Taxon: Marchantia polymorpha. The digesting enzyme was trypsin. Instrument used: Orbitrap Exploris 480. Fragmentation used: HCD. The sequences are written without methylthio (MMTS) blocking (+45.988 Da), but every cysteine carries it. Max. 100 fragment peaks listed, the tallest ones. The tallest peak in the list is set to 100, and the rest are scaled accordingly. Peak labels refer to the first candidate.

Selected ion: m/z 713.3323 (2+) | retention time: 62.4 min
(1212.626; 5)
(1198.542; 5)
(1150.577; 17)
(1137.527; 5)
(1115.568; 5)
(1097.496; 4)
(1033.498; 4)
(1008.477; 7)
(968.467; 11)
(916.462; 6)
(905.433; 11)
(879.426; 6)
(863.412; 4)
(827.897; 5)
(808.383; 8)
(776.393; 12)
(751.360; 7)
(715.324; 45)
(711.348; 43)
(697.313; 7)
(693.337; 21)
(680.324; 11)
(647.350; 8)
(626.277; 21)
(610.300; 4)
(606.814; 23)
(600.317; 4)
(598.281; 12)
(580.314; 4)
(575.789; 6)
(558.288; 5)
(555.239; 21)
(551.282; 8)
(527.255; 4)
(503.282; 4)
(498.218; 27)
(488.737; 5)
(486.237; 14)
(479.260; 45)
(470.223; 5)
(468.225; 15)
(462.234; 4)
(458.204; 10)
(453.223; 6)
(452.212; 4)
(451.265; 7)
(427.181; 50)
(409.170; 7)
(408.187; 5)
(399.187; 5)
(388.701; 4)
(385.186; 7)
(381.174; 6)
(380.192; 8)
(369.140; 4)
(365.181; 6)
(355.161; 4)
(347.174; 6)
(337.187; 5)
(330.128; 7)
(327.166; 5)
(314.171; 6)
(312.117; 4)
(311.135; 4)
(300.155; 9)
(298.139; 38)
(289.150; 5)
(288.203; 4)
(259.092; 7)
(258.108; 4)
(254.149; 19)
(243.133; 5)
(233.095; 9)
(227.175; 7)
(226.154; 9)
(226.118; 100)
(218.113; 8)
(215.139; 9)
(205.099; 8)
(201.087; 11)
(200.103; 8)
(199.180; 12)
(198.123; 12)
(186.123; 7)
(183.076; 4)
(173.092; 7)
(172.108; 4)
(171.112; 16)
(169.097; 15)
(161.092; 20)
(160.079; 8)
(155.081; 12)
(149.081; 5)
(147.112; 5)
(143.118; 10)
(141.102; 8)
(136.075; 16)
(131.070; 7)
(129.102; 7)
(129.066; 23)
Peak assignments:
y2 161.092
y3-H2O 200.103
a2 205.099
y3 218.113
b2 233.095
y4 289.150
b4 458.204
b7-H2O 693.337
y8-H2O 697.313
b7 711.348
y8 715.324
y11 968.467
b10 1008.477
b11 1137.527
Peptide call: MTPQPGVPAEEAGAA (prob. 0.90)
Mods: none
Error: -7.4 ppm
Backbone bonds with an ion: 7 of 14
Residues whose order the peaks leave open: M1-T2, P3-Q4, P5-V7, P8-E10